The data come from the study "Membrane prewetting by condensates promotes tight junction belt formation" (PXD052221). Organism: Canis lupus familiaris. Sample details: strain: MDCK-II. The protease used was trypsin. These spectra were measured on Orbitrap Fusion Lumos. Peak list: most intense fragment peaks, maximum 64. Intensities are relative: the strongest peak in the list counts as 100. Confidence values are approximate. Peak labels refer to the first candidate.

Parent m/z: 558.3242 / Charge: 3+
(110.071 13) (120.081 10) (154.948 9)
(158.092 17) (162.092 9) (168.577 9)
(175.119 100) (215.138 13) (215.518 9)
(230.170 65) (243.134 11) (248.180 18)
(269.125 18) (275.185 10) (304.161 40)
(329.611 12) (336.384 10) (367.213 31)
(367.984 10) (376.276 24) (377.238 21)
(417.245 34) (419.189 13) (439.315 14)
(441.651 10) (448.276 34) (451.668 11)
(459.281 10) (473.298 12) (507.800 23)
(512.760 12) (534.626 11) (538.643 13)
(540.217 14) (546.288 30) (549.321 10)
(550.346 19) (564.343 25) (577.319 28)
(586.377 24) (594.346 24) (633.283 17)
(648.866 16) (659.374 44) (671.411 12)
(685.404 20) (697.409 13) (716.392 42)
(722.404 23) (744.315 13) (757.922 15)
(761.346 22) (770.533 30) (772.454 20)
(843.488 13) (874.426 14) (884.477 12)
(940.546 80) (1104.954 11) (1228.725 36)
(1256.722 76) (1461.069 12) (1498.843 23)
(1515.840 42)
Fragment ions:
mz,ion
120.081,imm(F)
158.092,y1-NH3
175.119,y1
215.138,internal LE-CO
230.170,whole tag
243.134,internal LE
304.161,y2
367.213,b4++
377.238,b1
417.245,y3
448.276,b2
507.800,b7++
546.288,y4
549.321,a3
564.343,b8++
577.319,b3
648.866,y11++
659.374,y5
685.404,b10++
716.392,b4-NH3
772.454,y6
843.488,y7
884.477,b6-NH3
940.546,y8
1228.725,a9
1256.722,b9
1498.843,b11
Best candidate: [+229.1629]-FAERPALLELER (near certain, 99%)
Monoisotopic mass: 1671.9511 Da
Precursor error: -0.2 ppm
Matched intensity: 61%
Cleavages seen: 11 of 11
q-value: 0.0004
Observed mass: 1671.951 Da